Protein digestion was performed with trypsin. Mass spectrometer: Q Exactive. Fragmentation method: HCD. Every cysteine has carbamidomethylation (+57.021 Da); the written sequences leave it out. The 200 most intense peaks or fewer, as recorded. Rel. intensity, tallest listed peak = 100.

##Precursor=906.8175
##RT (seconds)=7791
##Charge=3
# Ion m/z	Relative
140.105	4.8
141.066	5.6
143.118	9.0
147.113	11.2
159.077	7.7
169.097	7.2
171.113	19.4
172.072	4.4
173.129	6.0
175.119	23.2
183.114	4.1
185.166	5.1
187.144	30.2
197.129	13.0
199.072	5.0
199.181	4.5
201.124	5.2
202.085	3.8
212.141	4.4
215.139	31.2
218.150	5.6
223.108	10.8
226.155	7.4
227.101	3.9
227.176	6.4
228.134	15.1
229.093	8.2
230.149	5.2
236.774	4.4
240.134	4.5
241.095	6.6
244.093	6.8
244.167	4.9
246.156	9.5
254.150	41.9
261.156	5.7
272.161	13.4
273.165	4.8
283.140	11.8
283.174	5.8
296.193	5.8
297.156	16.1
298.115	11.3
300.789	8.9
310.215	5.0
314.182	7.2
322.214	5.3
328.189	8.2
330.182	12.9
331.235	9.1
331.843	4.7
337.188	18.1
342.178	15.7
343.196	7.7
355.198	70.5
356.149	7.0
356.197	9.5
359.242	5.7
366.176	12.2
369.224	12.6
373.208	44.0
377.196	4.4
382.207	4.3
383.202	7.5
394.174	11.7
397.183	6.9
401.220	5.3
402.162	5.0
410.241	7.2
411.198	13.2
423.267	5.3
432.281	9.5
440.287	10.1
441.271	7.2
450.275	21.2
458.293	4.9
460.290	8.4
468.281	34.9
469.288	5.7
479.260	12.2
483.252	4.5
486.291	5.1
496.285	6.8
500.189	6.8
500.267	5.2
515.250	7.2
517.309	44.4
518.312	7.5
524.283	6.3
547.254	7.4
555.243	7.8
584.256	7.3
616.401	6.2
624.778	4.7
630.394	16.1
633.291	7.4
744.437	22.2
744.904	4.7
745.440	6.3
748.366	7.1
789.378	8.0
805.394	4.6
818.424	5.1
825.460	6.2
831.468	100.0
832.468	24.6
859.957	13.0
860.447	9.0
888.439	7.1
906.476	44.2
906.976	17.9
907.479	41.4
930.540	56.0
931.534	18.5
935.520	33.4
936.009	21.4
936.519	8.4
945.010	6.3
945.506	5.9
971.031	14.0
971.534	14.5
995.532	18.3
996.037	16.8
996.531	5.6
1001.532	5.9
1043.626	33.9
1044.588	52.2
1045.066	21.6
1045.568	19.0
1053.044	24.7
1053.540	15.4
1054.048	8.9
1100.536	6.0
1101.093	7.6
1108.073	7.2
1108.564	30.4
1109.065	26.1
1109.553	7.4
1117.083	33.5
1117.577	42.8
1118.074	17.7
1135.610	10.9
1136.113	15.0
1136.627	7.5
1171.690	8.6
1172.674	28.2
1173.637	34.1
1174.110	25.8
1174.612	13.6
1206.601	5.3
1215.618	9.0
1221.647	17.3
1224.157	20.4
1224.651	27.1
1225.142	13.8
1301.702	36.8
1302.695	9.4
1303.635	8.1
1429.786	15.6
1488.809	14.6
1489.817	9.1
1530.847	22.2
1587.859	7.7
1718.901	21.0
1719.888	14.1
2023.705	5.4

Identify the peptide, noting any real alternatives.
GTITIQDTGIGMTKEELVSNLGTIAR (prob. 99%)

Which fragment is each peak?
[(175.119, "y1 +R"), (246.156, "y2 +A"), (359.242, "y3 +I"), (460.290, "y4 +T"), (517.309, "y5 +G"), (630.394, "y6 +L"), (744.437, "y7 +N"), (831.468, "y8 +S"), (930.540, "y9 +V"), (1043.626, "y10 +L"), (1172.674, "y11 +E"), (1301.702, "y12 +E"), (1429.786, "y13 +K"), (1530.847, "y14 +T"), (1718.901, "y16 +GM"), (859.957, "y16²⁺"), (945.010, "y18²⁺ +GI"), (995.532, "y19²⁺ +T"), (1053.044, "y20²⁺ +D"), (1117.083, "y21²⁺ +Q"), (1173.637, "y22²⁺ +I"), (1224.157, "y23²⁺ +T"), (159.077, "b2 +GT"), (272.161, "b3 +I"), (373.208, "b4 +T"), (486.291, "b5 +I"), (936.009, "y18-H2O²⁺"), (1108.073, "y21-H2O²⁺"), (1108.564, "y21-NH3²⁺"), (1215.618, "y23-NH3²⁺"), (141.066, "b2-H2O"), (254.150, "b3-H2O"), (355.198, "b4-H2O"), (468.281, "b5-H2O"), (244.167, "a3"), (143.118, "int(GI-CO)"), (171.113, "int(GI)"), (187.144, "int(TI-CO)"), (197.129, "int(TI-H2O)"), (212.141, "int(TK-H2O)"), (215.139, "int(TI)"), (228.134, "int(NL)"), (230.149, "int(TK)"), (244.093, "int(QD)"), (343.196, "int(TIQ)"), (402.162, "int(QDTG)"), (273.165, "b3+i"), (469.288, "b5-H2O+i"), (518.312, "y5+i"), (745.440, "y7+i"), (832.468, "y8+i"), (945.506, "y18²⁺+i"), (996.037, "y19²⁺+i"), (996.531, "y19²⁺+2i"), (1053.540, "y20²⁺+i"), (1054.048, "y20²⁺+2i"), (1109.065, "y21-NH3²⁺+i"), (1117.577, "y21²⁺+i"), (1118.074, "y21²⁺+2i"), (1224.651, "y23²⁺+i"), (1302.695, "y12+i")]